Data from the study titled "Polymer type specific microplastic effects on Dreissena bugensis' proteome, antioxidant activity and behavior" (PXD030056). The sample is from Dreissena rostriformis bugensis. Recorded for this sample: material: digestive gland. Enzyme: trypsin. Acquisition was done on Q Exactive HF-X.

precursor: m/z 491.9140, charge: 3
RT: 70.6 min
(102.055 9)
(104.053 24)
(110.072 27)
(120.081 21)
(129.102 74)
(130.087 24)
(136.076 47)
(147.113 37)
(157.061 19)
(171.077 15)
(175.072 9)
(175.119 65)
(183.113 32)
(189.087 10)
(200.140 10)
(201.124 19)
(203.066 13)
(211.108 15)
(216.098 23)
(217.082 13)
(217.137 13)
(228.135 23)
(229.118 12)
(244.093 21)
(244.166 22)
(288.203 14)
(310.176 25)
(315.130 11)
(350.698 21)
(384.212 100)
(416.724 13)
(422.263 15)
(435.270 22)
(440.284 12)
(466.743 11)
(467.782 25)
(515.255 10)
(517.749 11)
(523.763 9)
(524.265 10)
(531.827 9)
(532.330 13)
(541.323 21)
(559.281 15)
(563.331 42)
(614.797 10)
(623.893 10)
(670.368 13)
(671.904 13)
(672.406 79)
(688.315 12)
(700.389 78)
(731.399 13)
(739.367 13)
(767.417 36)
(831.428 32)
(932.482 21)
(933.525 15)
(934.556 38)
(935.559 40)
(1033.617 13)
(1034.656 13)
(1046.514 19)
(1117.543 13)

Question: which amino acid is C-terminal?
The residue is arginine (R).

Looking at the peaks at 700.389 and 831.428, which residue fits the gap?
That is a gap of 131.039, so it matches methionine (M) (residue mass 131.040).

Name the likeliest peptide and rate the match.
1. LNEANTMHQFLR	very high, 99%

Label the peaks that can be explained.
[(175.12, "y1"), (288.20, "y2"), (435.27, "y3"), (563.33, "y4"), (700.39, "y5"), (350.70, "y5^2"), (831.43, "y6"), (932.48, "y7"), (466.74, "y7^2"), (1046.51, "y8"), (523.76, "y8^2"), (1117.54, "y9"), (559.28, "y9^2"), (228.14, "b2"), (515.26, "y8-17^2"), (614.80, "y10-18^2"), (211.11, "b2-17"), (200.14, "a2"), (315.13, "internal NEA"), (102.06, "imm. E"), (104.05, "imm. M"), (110.07, "imm. H"), (120.08, "imm. F"), (524.27, "y8^2 13C")]

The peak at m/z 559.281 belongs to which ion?
The annotation at m/z 559.281 is y9^2, which stands for the last 9 residues (ANTMHQFLR), charge 2+.